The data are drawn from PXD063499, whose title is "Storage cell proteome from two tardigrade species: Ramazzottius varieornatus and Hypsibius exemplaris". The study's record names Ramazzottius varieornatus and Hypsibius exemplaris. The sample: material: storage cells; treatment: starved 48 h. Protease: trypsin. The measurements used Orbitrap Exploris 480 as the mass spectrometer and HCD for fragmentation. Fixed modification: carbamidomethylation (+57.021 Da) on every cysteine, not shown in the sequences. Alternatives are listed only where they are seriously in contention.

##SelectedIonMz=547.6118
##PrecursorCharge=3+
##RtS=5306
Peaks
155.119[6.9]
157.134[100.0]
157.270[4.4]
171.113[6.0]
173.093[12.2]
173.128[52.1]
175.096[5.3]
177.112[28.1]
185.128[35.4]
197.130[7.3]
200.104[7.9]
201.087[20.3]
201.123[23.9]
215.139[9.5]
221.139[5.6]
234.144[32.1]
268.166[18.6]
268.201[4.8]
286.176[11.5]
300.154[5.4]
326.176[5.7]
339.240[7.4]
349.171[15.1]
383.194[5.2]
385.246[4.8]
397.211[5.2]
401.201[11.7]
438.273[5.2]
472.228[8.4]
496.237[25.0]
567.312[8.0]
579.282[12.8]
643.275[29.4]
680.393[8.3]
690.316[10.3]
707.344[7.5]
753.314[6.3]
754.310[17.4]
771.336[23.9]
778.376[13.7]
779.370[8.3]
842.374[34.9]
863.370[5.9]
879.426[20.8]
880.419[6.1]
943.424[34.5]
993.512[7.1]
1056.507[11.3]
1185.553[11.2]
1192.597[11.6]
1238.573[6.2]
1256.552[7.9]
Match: ALTVAELTAQM[Oxidation]FDSK
Reliability: almost certain, 99%
PTMs: oxidation on M11 | Calculated monoisotopic mass: 1639.8127 Da | Precursor mass error: +0.5 ppm | Matched intensity: 81% | Bond coverage: 12 of 14 | Organism: Ramazzottius varieornatus | Measured neutral mass: 1639.814 Da | Order taken from the database: A1-L2, S14-K15
Peak identities:
a2	157.134
int VA	171.113
int TA	173.093
int TV-CO	173.128
b2	185.128
int LT-H2O	197.130
int AQ	200.104
int AE	201.087
int TV	201.123
int LT	215.139
y2	234.144
b3-H2O	268.166
b3	286.176
int VAE	300.154
y3	349.171
b4	385.246
int TVAE	401.201
b5-H2O	438.273
y4	496.237
b6-H2O	567.312
y5-CH4SO	579.282
y5	643.275
b7-H2O	680.393
y6-H2O	753.314
y6-NH3	754.310
y6	771.336
y7-CH4SO	778.376
y7	842.374
y8-CH4SO	879.426
y8	943.424
y9	1056.507
y10	1185.553
y11-H2O	1238.573